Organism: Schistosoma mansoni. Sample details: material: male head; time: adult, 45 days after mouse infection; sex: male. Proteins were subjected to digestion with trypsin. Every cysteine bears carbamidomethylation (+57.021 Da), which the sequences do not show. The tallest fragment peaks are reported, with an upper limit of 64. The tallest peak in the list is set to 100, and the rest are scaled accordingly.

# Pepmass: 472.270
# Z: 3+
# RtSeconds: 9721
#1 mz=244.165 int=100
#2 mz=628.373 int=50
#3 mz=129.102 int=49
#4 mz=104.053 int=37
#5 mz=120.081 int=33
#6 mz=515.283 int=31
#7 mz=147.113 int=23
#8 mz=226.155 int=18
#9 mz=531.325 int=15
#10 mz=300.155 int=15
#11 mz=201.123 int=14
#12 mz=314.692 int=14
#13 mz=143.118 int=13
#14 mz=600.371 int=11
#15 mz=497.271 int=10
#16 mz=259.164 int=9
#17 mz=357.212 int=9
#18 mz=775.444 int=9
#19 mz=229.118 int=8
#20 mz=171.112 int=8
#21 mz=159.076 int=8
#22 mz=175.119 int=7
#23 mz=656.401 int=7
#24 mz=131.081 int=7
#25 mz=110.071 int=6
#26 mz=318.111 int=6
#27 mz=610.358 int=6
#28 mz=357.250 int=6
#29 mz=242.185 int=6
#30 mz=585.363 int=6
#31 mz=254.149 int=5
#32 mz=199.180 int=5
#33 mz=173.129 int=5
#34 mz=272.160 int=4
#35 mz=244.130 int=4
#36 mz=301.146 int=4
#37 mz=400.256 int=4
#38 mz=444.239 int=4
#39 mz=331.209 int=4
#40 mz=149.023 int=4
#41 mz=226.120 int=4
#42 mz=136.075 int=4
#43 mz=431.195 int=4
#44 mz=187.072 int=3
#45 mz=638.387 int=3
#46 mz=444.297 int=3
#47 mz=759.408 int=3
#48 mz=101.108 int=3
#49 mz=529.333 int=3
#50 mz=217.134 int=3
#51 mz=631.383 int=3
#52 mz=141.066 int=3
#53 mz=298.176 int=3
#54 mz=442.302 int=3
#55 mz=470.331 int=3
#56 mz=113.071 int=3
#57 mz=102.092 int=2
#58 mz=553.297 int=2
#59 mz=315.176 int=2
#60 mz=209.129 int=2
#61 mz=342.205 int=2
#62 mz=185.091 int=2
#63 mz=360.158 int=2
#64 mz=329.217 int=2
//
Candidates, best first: {"ASLKDIMADLIPK": "high"}
Modified residues: none; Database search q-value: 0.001; Measured neutral mass: 1413.788 Da; Specificity: one end was not made by the enzyme; Order taken from the database: A1-S2
Matched peaks: 101.108 is immonium K, 104.053 is immonium M, 129.102 is y1-H2O, 131.081 is a2, 141.066 is b2-H2O, 147.113 is y1, 159.076 is b2, 173.129 is SL-CO internal, 187.072 is AD internal, 201.123 is SL internal, 226.155 is y2-H2O, 229.118 is DI internal, 242.185 is LK internal, 244.130 is KD internal, 244.165 is y2, 254.149 is b3-H2O, 272.160 is b3, 300.155 is ADL internal, 314.692 is b6^2, 318.111 is MAD internal, 329.217 is SLK internal, 342.205 is DLI internal, 357.212 is LKD internal, 357.250 is y3, 360.158 is DIM internal, 400.256 is b4, 431.195 is DIMA internal, 470.331 is y4, 497.271 is b5-H2O, 515.283 is b5, 585.363 is y5, 600.371 is a6, 610.358 is b6-H2O, 628.373 is b6, 638.387 is y6-H2O, 656.401 is y6, 759.408 is b7